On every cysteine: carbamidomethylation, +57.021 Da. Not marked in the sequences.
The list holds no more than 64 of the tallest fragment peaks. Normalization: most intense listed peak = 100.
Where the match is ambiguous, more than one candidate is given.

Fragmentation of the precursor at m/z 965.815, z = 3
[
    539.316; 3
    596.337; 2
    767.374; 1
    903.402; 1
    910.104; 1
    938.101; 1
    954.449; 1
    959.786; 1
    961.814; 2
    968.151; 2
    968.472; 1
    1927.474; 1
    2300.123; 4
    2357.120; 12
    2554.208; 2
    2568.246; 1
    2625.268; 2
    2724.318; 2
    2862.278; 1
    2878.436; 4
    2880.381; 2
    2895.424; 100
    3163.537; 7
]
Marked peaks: no ion series assigned
Top hit: none found

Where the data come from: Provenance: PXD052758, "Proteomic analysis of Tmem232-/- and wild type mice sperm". Material from Mus musculus was analysed. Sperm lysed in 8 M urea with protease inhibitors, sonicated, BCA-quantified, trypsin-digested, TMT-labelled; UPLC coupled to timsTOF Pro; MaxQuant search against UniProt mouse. Conditions of this sample: material: sperm from caudal epididymis; time: 8 weeks old; multiplexed genotypes: Tmem232 knockout and wild type. For digestion, trypsin was used. The instrument was timsTOF Pro. Where isotope peaks gave a fragment's charge, it was converted to its singly charged m/z.